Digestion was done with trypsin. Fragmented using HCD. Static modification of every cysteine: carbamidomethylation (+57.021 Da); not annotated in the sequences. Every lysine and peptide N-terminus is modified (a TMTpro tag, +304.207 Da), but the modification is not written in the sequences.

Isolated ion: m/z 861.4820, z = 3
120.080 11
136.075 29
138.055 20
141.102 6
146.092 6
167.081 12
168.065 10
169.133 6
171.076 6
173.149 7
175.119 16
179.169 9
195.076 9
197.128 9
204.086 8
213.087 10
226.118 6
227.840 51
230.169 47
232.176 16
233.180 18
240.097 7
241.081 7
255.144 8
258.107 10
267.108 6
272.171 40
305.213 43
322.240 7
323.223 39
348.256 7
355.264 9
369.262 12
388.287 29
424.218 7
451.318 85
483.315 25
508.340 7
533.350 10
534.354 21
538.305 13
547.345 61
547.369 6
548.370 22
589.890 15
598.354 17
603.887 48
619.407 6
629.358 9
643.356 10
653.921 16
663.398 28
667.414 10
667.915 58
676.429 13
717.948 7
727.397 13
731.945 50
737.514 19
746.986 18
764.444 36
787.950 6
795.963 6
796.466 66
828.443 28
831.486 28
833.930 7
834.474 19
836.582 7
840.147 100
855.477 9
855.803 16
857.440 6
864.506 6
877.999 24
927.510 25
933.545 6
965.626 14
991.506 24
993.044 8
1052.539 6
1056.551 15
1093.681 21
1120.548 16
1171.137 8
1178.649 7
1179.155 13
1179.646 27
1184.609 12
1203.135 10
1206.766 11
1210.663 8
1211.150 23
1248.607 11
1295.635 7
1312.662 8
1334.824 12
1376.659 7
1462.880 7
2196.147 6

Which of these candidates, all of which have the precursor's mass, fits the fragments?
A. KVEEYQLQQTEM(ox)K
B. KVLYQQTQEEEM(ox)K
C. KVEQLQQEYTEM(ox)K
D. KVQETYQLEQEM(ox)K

Result: C, KVEQLQQEYTEM(ox)K. Counting the matched b and y ions gives 11 for A, 7 for B, 24 for C and 10 for D.

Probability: 99%
Labelled peaks:
136.075 → immonium Y
305.213 → cleaved tag
369.262 → b1^2
451.318 → y1
483.315 → b3^2
534.354 → y2-CH4SO
547.345 → b4^2
598.354 → y2
603.887 → b5^2
663.398 → y3-CH4SO
667.915 → b6^2
727.397 → y3
731.945 → b7^2
737.514 → b1
764.444 → y4-CH4SO
787.950 → b8-NH3^2
796.466 → b8^2
828.443 → y4
836.582 → b2
840.147 → p-CH4SO^3
855.477 → p-H2O^3
855.803 → p-NH3^3
877.999 → b9^2
927.510 → y5-CH4SO
965.626 → b3
991.506 → y5
993.044 → b11^2
1056.551 → y6-CH4SO
1093.681 → b4
1120.548 → y6
1184.609 → y7-CH4SO
1206.766 → b5
1248.607 → y7
1312.662 → y8-CH4SO
1334.824 → b6
1376.659 → y8
1462.880 → b7